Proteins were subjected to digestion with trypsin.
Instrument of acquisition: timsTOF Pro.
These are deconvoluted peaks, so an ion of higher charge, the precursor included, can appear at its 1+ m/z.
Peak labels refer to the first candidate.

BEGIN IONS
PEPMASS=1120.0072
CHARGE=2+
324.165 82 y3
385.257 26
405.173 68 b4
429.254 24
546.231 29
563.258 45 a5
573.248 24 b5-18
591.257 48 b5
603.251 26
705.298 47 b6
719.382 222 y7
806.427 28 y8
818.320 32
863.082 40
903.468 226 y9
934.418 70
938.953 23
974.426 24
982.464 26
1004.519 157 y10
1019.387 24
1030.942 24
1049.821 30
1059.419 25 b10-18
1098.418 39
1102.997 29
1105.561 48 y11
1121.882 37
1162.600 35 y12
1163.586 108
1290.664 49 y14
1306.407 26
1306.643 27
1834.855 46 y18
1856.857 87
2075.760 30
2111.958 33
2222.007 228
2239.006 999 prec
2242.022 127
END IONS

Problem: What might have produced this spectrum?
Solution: AGFEWNEDGAGTTPSPGLQPAH
Confidence in the match: 99%

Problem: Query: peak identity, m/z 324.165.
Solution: That peak, m/z 324.165, is y3: the last 3 residues (PAH), charge 1+.

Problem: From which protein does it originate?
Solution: Pigment epithelium-derived factor (SERPINF1, P36955), residues 360 to 381.